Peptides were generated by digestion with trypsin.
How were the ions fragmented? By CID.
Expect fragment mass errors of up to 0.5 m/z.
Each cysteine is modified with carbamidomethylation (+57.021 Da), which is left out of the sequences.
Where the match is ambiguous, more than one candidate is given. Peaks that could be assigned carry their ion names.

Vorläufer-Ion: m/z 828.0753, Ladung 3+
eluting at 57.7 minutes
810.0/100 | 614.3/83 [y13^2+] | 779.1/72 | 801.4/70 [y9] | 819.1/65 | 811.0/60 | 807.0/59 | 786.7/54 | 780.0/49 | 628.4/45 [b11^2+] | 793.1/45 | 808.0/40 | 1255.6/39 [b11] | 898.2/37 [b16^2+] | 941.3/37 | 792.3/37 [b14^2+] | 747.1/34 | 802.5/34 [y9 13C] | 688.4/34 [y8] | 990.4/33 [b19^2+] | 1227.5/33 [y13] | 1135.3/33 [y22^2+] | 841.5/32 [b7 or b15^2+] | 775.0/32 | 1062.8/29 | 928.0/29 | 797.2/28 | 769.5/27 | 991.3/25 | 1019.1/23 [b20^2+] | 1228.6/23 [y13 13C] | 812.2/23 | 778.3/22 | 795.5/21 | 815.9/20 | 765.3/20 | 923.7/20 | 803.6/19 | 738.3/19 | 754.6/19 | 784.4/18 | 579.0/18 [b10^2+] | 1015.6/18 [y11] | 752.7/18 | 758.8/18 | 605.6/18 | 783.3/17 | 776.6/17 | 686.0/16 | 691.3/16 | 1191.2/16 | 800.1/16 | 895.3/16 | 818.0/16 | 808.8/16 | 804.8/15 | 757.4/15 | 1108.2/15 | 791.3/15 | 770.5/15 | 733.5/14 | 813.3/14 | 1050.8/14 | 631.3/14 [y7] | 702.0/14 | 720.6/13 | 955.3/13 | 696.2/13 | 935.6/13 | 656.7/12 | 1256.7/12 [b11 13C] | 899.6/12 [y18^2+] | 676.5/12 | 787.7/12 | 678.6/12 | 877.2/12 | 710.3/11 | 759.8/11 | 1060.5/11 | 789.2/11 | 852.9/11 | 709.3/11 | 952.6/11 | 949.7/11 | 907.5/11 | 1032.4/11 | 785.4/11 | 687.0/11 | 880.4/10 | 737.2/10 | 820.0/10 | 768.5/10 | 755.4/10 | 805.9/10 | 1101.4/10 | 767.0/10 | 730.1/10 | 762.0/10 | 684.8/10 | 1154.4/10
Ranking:
1) NVDEQVRPAFVPDDVIGGAGSPDK, high, 99%
Modifications: none; Molecular formula: C107H168N30O38; Precursor mass error: -3.8 ppm; Neutral mass: 2481.204 Da